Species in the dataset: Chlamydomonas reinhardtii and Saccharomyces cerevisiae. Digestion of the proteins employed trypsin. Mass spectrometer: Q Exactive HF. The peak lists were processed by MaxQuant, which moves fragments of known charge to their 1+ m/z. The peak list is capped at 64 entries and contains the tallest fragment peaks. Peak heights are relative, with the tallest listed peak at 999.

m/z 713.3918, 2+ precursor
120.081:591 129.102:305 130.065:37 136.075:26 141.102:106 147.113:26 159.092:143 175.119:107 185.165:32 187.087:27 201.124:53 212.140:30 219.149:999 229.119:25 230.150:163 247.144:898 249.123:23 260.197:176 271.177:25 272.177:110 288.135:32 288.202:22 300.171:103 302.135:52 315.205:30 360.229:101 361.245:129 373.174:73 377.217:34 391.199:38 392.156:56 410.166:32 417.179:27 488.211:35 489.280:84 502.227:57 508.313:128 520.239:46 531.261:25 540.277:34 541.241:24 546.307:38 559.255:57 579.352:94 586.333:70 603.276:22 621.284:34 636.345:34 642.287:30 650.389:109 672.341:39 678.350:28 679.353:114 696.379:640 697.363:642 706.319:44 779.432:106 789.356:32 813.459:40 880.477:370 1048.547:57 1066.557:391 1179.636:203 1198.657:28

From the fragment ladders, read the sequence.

The precursor, m/z 713.3918 with charge state 2+, has neutral mass 1424.769 Da.

y ions read from the C-terminal end; the starting point is water plus a proton (19.018):
y2 260.197: +241.179 = tentatively K + L/I, order unknown
y3 361.245: +101.048 = T
y4 508.313: +147.068 = F
y5 579.352: +71.039 = A
y6 650.389: +71.037 = A
y7 779.432: +129.043 = E
y8 880.477: +101.045 = T
y9 1066.557: +186.080 = W
y10 1179.636: +113.079 = L/I
MH+ - last y ion: 246.14 = tentatively F + V, order unknown

b ladder, read from the N-terminal end, beginning with a proton (1.007):
b2 247.144: +246.137 = tentatively F + V, order unknown
b3 360.229: +113.085 = L/I
b4 546.307: +186.078 = W

Reading, N- to C-terminus: {246.137}LWTEAAFT{241.179} (unresolved stretches are given as masses). L = Leu or Ile.

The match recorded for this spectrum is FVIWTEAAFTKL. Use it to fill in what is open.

246.137: FV, 246.137 by calculation
241.179: KL, 241.179 by calculation
Whole peptide: calculated 1424.770 Da, measured 1424.769.

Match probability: 99%
Explained peaks:
120.081 imm(F)
159.092 imm(W)
212.140 internal TK-H2O
219.149 a2
230.150 internal TK
247.144 b2
249.123 internal FT
260.197 y2
272.177 internal IW-CO
288.135 internal WT
300.171 internal IW
302.135 internal TEA
360.229 b3
361.245 y3
373.174 internal TEAA
377.217 internal FTK
391.199 internal AAFT
417.179 internal WTE
488.211 internal WTEA
508.313 y4
546.307 b4
579.352 y5
650.389 y6
779.432 y7
880.477 y8
1048.547 y9-H2O
1066.557 y9
1179.636 y10